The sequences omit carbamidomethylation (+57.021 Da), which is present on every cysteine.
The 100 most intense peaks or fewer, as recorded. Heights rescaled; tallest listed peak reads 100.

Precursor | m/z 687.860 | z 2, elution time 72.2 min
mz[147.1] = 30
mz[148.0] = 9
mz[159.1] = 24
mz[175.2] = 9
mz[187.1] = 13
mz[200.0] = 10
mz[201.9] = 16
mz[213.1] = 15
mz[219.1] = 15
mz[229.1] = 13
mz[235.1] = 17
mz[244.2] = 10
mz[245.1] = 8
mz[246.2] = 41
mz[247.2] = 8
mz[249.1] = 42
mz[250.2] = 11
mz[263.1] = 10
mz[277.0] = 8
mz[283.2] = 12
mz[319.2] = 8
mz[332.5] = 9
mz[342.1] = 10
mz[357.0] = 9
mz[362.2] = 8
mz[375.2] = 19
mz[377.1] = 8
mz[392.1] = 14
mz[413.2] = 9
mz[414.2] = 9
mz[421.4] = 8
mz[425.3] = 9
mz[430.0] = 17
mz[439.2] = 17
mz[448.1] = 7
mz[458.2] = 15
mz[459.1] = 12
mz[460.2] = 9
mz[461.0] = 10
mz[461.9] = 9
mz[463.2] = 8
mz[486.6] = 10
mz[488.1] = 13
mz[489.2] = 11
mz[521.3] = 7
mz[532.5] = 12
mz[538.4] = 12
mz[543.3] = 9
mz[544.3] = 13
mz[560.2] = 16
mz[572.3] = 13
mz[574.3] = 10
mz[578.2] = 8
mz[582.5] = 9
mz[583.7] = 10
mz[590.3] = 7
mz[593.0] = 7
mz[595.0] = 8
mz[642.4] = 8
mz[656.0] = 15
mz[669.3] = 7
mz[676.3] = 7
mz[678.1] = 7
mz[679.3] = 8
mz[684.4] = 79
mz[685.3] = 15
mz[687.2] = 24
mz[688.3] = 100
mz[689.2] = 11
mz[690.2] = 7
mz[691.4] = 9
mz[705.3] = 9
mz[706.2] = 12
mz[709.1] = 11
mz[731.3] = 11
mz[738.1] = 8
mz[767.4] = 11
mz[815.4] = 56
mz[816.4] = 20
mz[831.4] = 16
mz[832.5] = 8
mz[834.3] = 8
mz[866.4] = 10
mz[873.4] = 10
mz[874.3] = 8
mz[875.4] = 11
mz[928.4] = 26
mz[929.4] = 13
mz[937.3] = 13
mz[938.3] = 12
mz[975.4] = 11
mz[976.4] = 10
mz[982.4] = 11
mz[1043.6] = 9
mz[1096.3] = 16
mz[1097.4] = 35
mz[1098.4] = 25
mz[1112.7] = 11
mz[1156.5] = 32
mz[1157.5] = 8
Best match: AM[Oxidation]NNIMPVLEVK
Confidence: high, 99%
Lower-ranked matches: none
PTMs: oxidation on M2 | Share of listed intensity explained: 29% | Backbone bonds with an ion: 8 of 11 | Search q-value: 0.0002 | Neutral mass: 1373.705 Da | Order not fixed by the main ion series: A1-M2, P7-V8
Interpreted peaks:
684.4  y6
815.4  y7
246.2  y2
1156.5  y10
147.1  y1
928.4  y8
816.4  y7 isotope
375.2  y3
430.0  b4-NH3
560.2  b5
219.1  b2
685.3  y6 isotope
929.4  y8 isotope
488.1  y4
229.1  y2-NH3
982.4  b9-H2O
1157.5  y10 isotope

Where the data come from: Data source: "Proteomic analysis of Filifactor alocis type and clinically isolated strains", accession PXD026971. Source species: Filifactor alocis. Recorded for this sample: material: cells; medium: fastidious anaerobe agar; time: 3 days; extract: tryptic digest (PreOmics iST). Digest: trypsin. The spectra come from Orbitrap Fusion, and fragmentation was by HCD. MS2 resolution: low (0.5 m/z tolerance).